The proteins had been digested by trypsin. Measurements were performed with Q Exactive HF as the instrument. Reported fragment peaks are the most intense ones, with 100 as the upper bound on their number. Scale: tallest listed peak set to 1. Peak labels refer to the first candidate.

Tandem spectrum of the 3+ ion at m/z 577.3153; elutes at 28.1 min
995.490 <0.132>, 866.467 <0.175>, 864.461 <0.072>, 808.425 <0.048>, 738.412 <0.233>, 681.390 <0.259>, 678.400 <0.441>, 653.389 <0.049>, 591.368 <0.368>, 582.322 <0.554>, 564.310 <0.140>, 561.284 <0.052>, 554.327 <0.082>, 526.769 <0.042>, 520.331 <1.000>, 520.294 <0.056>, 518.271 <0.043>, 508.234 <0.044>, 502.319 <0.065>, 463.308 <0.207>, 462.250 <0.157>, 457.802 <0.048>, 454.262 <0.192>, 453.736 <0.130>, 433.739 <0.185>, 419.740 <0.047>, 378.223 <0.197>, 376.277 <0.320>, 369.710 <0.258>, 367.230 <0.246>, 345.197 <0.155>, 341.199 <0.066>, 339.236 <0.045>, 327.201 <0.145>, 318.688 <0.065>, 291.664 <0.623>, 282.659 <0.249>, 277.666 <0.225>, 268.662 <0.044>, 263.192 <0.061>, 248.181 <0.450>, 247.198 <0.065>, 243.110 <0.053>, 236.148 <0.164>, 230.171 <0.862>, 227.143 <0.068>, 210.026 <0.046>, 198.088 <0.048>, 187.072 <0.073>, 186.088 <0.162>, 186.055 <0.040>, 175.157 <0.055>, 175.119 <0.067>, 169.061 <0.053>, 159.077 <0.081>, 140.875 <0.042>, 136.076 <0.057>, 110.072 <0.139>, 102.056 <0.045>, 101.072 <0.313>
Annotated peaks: Q immonium at 101.072 | E immonium at 102.056 | H immonium at 110.072 | int SA at 159.077 | int GE-H2O at 169.061 | int GQ at 186.088 | int GE at 187.072 | whole tag at 230.171 | int GQG at 243.110 | b3-H2O++ at 282.659 | b3++ at 291.664 | a1 at 339.236 | b4++ at 341.199 | b1 at 367.230 | b5++ at 369.710 | y1 at 376.277 | b6++ at 433.739 | b7-NH3++ at 453.736 | b2 at 454.262 | b7++ at 462.250 | y2 at 463.308 | y3-H2O at 502.319 | y3 at 520.331 | b8++ at 526.769 | a3 at 554.327 | b9-H2O++ at 561.284 | b3-H2O at 564.310 | b3 at 582.322 | y4 at 591.368 | y5 at 678.400 | b4 at 681.390 | b5 at 738.412 | y7 at 864.461 | b6 at 866.467
Candidate: (+229.16)-HSQVGQGESAGSK(+229.16)
Probability: 0.99
Elemental formula: C66[13C]8H122N20[15N]2O25; Backbone bonds with an ion: 12 of 12